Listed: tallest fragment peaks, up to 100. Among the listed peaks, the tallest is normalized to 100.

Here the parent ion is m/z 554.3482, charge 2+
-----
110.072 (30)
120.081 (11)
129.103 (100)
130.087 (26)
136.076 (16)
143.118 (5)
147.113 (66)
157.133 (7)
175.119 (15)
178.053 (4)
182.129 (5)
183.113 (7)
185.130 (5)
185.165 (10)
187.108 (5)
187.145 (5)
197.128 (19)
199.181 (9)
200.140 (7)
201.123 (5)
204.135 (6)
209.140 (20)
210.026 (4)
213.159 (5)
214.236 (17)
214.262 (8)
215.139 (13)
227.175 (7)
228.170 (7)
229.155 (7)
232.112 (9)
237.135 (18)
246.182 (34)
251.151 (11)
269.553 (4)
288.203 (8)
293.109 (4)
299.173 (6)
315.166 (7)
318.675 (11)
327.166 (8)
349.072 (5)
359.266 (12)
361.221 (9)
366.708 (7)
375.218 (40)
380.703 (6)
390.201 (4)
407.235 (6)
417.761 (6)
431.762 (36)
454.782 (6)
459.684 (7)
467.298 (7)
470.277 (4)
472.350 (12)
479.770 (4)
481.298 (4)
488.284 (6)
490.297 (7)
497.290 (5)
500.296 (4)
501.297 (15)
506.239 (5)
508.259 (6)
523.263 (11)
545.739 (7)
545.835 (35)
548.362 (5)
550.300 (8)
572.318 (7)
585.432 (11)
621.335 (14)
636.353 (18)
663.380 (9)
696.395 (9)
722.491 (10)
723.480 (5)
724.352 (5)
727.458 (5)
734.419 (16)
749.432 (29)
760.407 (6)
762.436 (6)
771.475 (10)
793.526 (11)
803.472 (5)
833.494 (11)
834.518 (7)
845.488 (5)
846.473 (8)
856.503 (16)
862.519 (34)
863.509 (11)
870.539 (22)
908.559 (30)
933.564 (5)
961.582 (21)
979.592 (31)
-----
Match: KADAHLLLVK [very high, 99%]
Chemical formula: C51H90N14O13
Monoisotopic mass: 1106.6812 Da
Precursor error: +0.6 ppm
Matched intensity: 59%
Bond coverage: 9 of 9
From protein: Cell adhesion molecule CEACAM6-like isoform X1 (si:dkey-11o1.3, A0AC58HJ93)
Location: 291-300
Measured neutral mass: 1106.682 Da
Stretches of unproven order: none
Explained peaks:
147.113,y(1)
246.182,y(2)
359.266,y(3)
472.350,y(4)
585.432,y(5)
722.491,y(6)
793.526,y(7)
908.559,y(8)
454.782,y(8)++
979.592,y(9)
490.297,y(9)++
200.140,b(2)
315.166,b(3)
523.263,b(5)
636.353,b(6)
318.675,b(6)++
749.432,b(7)
375.218,b(7)++
862.519,b(8)
431.762,b(8)++
961.582,b(9)
481.298,b(9)++
129.103,y(1)-H2O
130.087,y(1)-NH3
228.170,y(2)-H2O
229.155,y(2)-NH3
182.129,b(2)-H2O
183.113,b(2)-NH3
506.239,b(5)-NH3
366.708,b(7)-NH3++
845.488,b(8)-NH3
834.518,a(8)
545.835,precursor-NH3++
185.165,int. LV-CO
199.181,int. LL-CO
213.159,int. LV
227.175,int. LL
251.151,int. HL
110.072,immonium H

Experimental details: Material from Danio rerio was analysed. Sample details: material: gastrointestinal tract. Digestion enzyme: trypsin. Setup: Q Exactive HF, HCD.